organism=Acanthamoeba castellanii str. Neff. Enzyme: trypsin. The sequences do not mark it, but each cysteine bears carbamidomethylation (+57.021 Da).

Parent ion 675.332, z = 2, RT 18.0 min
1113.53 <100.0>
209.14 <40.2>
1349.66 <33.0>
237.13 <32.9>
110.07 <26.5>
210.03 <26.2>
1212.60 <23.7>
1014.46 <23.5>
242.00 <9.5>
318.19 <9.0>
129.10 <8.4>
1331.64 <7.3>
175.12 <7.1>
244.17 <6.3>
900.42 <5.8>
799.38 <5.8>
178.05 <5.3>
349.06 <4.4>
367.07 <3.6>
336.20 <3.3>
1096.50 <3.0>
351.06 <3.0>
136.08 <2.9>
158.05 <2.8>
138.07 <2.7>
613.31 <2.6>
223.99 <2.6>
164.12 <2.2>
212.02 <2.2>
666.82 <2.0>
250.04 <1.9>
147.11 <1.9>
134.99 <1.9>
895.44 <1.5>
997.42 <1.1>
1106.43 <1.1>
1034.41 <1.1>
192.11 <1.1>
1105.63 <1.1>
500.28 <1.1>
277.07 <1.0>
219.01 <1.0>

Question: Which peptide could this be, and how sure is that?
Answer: HVVNTGEQFYR
Est. probability: 99%

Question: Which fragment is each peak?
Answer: imm. H (110.07) | imm. Y (136.08) | y1 (175.12) | a2 (209.14) | b2 (237.13) | b3-H2O (318.19) | b3 (336.20) | y4 (613.31) | parent-NH3++ (666.82) | y6 (799.38) | y7 (900.42) | y8 (1014.46) | y9-NH3 (1096.50) | y9 (1113.53) | y10 (1212.60) | parent (1349.66)